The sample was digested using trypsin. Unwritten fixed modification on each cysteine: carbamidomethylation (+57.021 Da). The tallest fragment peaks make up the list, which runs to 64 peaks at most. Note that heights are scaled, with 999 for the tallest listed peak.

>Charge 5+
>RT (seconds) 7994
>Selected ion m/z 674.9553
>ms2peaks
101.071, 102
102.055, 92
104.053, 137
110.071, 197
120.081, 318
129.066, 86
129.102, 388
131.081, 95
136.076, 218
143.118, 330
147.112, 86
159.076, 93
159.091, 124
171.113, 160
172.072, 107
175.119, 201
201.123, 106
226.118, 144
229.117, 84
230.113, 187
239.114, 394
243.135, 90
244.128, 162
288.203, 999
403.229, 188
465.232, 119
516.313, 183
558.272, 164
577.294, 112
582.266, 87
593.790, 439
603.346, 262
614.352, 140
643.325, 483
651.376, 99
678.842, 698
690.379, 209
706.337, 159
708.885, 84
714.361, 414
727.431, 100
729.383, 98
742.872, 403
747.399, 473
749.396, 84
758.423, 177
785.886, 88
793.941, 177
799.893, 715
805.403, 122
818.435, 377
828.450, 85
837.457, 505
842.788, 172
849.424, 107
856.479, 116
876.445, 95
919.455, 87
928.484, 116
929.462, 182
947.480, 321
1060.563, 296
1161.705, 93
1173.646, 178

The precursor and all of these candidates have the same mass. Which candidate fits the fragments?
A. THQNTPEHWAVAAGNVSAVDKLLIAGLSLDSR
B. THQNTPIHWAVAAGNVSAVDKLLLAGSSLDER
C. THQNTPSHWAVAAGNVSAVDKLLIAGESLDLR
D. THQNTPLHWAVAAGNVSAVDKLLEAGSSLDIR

D, which is THQNTPLHWAVAAGNVSAVDKLLEAGSSLDIR. Matched b and y ions: 7 for A, 22 for B, 7 for C and 28 for D.

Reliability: very strong
Marked peaks: 288.203: y2 | 799.893: b15++ | 678.842: b12++ | 837.457: y16++ | 643.325: b11++ | 747.399: y7 | 593.790: b10++ | 714.361: b13++ | 742.872: b14++ | 239.114: b2 | 818.435: y8 | 143.118: internal AV-CO | 947.480: y9 | 1060.563: y10 | 603.346: y5 | 690.379: y6 | 175.119: y1 | 110.071: H immonium | 403.229: y3 | 516.313: y4 | 929.462: b8 | 1173.646: y11 | 793.941: y15++ | 758.423: y14++ | 558.272: b9++ | 244.128: internal DK | 171.113: internal AV | 159.091: W immonium | 465.232: b8++ | 172.072: internal GN | 849.424: b16++ | 201.123: internal SL | 101.071: Q immonium | 651.376: y12++ | 729.383: y7-H2O | 131.081: internal SA-CO | 159.076: internal SA | 102.055: E immonium | 243.135: internal LE | 582.266: b5 | 919.455: b18-H2O++ | 129.066: internal AG | 828.450: y16-H2O++ | 229.117: internal LD | 708.885: y13++